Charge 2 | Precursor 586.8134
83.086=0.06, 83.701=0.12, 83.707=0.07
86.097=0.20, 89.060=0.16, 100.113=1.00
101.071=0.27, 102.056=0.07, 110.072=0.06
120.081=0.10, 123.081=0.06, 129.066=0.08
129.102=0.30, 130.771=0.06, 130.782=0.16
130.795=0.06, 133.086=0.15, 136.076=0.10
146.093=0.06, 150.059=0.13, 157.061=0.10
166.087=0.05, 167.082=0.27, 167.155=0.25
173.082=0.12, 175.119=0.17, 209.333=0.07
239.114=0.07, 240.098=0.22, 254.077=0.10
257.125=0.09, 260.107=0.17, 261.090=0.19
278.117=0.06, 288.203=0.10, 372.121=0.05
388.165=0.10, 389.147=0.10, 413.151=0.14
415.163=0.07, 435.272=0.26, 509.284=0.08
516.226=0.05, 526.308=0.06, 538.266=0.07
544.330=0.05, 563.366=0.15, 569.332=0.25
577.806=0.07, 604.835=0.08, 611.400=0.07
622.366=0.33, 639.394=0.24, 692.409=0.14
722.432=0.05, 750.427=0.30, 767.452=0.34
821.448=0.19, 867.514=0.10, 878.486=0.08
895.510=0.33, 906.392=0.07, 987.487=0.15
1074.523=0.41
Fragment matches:
ion	m/z
y1	150.059
y2	278.117
b2	257.125
b4	526.308
b5	639.394
b6	767.452
b7	895.510
y2-H2O	260.107
y2-NH3	261.090
y3-H2O	388.165
y3-NH3	389.147
y4-H2O	516.226
b2-H2O	239.114
b2-NH3	240.098
b4-NH3	509.284
b5-NH3	622.366
b6-NH3	750.427
b7-NH3	878.486
a1	101.071
a5	611.400
a7	867.514
p-H2O(2+)	577.806
L/I immonium	86.097
Candidates, best first: {"QQRLLQQQM": "99%"}
Formula: C48H85N17O15S | Mass error: -0.8 ppm | From protein: Histone acetyltransferase p300 (EP300, Q09472) | Residues: 2261-2269 | Residues whose order the peaks leave open: R3-L4

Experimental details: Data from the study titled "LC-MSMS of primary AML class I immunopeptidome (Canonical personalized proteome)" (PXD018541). organism=Homo sapiens. Sample conditions: material: leukemic blasts; clinical group: acute myeloid leukemia; extract: MHC class I peptides. Prep note: protease digestion skipped. Acquisition instrument: Q Exactive HF.